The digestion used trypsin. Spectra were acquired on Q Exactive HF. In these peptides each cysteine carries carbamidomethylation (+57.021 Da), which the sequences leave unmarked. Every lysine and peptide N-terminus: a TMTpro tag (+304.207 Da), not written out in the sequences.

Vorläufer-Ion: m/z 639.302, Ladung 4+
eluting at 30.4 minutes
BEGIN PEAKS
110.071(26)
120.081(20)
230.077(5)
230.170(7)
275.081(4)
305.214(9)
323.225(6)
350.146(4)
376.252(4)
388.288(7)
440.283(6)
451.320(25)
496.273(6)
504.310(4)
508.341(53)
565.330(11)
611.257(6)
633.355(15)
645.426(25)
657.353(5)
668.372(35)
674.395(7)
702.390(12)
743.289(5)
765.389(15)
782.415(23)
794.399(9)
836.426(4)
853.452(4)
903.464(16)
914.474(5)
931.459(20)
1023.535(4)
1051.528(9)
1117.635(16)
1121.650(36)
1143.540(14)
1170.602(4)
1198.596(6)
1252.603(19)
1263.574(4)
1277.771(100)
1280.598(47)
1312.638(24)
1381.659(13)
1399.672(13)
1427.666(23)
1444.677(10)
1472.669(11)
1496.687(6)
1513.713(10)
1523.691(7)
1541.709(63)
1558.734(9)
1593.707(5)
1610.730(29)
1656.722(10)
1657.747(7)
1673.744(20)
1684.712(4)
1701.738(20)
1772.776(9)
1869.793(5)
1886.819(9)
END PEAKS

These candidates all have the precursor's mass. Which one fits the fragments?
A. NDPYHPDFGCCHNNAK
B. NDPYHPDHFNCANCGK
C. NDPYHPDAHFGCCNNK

Answer: B, NDPYHPDHFNCANCGK. b and y ions with a match: 4 for A, 14 for B and 4 for C.

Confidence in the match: 99%
Fragment annotation: 451.320 y1; 508.341 y2; 668.372 y3; 782.415 y4; 853.452 y5; 794.399 b4; 931.459 b5; 1143.540 b7; 1280.598 b8; 1427.666 b9; 1541.709 b10; 1701.738 b11; 1772.776 b12; 1886.819 b13; 765.389 y4-NH3; 836.426 y5-NH3; 1263.574 b8-NH3; 1523.691 b10-H2O; 1684.712 b11-NH3; 1869.793 b13-NH3; 903.464 a5; 1252.603 a8; 1399.672 a9; 1513.713 a10; 1673.744 a11; 275.081 int(NC); 350.146 int(HPD); 611.257 int(PDHFN); 110.071 H immonium; 120.081 F immonium; 305.214 intact tag